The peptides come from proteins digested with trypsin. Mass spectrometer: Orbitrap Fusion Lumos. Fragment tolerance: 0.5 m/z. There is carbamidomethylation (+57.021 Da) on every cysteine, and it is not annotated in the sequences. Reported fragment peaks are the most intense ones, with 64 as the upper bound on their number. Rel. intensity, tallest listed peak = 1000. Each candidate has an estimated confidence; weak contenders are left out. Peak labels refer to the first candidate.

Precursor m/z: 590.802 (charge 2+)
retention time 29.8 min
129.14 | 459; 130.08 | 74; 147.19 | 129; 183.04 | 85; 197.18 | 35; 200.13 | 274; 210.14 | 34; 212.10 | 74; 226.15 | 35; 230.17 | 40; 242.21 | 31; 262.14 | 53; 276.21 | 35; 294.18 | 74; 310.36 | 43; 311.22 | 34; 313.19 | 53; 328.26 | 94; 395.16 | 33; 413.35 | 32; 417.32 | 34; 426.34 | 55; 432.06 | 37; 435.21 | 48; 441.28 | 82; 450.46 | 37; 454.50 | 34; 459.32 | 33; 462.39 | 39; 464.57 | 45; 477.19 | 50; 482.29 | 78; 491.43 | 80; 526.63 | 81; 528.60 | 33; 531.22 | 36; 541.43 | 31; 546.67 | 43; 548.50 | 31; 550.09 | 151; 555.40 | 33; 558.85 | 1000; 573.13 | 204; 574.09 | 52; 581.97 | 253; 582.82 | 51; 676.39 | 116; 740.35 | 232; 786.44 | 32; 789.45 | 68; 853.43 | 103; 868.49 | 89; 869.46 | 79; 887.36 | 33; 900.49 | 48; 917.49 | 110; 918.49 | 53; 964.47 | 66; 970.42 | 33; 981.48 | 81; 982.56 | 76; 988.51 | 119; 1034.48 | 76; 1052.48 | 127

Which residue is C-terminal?
Lysine [K].

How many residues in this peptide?
The peptide is 11 residues long.

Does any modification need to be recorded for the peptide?
Yes, modified as follows: oxidation on M10.

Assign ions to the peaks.
y1 +K = 147.19; y2 +M[+15.9949] = 294.18; y3 +T = 395.16; y4 +S = 482.29; y7 +GSN = 740.35; y8 +L = 853.43; y9 +Q = 981.48; y10 +A = 1052.48; y10^2 = 526.63; b2 +KA = 200.13; b3 +Q = 328.26; b4 +L = 441.28; b8 = 786.44; y1-H2O = 129.14; y2-H2O = 276.21; y9-NH3 = 964.47; b2-NH3 = 183.04; a4 = 413.35; prec-H2O^2 = 581.97

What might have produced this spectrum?
KAQLGSNSTM[+15.9949]K - 0.99

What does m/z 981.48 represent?
m/z 981.48 is y9: the last 9 residues (QLGSNSTMK), charge 1+.

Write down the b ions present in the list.
b2, b3, b4 and b8.

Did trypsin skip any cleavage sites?
Total missed: 1 (after K1).